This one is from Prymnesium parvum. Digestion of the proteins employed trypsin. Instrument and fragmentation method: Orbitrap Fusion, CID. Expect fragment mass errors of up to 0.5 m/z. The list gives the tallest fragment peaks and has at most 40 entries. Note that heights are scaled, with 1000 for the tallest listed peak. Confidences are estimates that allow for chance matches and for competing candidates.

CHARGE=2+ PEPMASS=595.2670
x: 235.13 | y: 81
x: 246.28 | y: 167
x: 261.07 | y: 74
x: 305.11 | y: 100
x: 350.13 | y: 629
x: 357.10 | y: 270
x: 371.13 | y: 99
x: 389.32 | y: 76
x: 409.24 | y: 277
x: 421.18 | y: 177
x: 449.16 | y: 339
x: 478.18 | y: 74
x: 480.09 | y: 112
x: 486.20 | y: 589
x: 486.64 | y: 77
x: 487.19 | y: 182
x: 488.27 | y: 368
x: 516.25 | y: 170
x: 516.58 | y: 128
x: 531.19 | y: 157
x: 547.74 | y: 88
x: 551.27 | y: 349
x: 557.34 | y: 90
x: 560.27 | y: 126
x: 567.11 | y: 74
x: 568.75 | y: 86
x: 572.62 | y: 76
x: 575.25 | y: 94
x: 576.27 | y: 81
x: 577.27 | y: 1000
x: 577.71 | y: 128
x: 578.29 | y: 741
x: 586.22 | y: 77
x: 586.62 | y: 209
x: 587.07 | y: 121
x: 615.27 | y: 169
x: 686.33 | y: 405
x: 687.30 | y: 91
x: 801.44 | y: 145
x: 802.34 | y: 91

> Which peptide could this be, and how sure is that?
#1 ESTADAEPQGGK - secure, 99%

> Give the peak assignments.
261.07 → y3
371.13 → b4-H2O
478.18 → y10-H2O²⁺
486.20 → y5
575.25 → b6
586.22 → p-H2O²⁺
615.27 → y6
686.33 → y7
687.30 → y7 iso1
801.44 → y8
802.34 → y8 iso1

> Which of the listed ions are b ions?
b6.